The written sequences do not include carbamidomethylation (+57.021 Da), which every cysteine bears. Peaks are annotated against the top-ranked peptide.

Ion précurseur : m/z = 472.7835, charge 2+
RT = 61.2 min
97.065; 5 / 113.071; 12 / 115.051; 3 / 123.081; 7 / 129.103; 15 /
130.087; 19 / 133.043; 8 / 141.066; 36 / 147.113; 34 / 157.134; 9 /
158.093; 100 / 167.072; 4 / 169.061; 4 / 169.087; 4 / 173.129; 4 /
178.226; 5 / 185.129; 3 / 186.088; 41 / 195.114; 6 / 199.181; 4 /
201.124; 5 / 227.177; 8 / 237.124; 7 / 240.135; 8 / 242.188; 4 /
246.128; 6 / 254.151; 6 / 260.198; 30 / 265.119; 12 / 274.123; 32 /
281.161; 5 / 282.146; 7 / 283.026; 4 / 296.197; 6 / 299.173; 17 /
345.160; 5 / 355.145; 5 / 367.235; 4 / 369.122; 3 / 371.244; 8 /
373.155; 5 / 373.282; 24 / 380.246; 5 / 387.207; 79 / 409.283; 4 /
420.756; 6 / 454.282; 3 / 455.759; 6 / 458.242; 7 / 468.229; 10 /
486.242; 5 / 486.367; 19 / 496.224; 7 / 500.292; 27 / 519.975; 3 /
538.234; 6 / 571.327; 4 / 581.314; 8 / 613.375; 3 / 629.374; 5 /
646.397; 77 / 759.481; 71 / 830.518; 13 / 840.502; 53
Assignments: 147.113: y1 +K, 260.198: y2 +I, 373.282: y3 +L, 486.367: y4 +L, 646.397: y5 +C, 759.481: y6 +L, 380.246: y6(2+), 830.518: y7 +A, 186.088: b2 +NA, 299.173: b3 +L, 129.103: y1-18, 130.087: y1-17, 242.188: y2-18, 629.374: y5-17, 169.061: b2-17, 281.161: b3-18, 282.146: b3-17, 158.093: a2, 157.134: internal AL-28, 185.129: internal AL, 199.181: internal LL-28, 227.177: internal LL, 246.128: internal LC-28, 274.123: internal LC, 345.160: internal ALC, 387.207: internal LCL, 458.242: internal ALCL, 500.292: internal LCLL, 133.043: imm(C(cam))
Putative peptide: NALCLLIK (99%)
Modified residues: only the fixed ones
Molecular formula: C42H77N11O11S
Precursor mass error: -0.0 ppm
Intensity explained: 71%
From protein: CFAP65-like ninth Ig-like domain-containing protein (PBANKA_0925700, A0A509AQ06)
Position in protein: 808-815
Organism: Plasmodium berghei
Measured neutral mass: 943.552 Da

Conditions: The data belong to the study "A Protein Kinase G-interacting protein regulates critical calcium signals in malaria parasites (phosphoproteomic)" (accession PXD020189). The specimen is from Plasmodium berghei ANKA. Protease used: trypsin. Which instrument? Orbitrap Fusion Lumos.